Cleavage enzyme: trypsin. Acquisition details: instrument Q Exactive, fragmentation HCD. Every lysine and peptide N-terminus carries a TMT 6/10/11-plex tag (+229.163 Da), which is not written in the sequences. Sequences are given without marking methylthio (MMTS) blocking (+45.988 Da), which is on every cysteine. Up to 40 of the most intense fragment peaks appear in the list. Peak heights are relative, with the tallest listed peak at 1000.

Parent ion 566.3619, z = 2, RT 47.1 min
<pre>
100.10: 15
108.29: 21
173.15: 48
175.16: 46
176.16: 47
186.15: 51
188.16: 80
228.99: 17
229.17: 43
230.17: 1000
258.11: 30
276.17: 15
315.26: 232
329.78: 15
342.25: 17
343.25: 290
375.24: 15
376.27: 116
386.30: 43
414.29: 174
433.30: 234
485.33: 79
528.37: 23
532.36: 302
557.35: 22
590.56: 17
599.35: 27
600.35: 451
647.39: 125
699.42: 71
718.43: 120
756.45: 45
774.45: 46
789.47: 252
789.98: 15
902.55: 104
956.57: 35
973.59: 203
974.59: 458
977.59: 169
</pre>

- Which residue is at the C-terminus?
  Lysine (K).

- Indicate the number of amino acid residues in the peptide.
  Number of residues: 7.

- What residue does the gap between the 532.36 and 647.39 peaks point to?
  Peak-to-peak difference 115.03; matches aspartate (D), residue mass 115.03.

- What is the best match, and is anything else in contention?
  LAADVGK
Estimated confidence: near certain
Also possible: none close

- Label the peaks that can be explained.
  230.17 → intact tag
258.11 → internal AAD
315.26 → a1
343.25 → b1
376.27 → y1
386.30 → a2
414.29 → b2
433.30 → y2
485.33 → b3
532.36 → y3
557.35 → parent-H2O++
600.35 → b4
647.39 → y4
699.42 → b5
718.43 → y5
756.45 → b6
789.47 → y6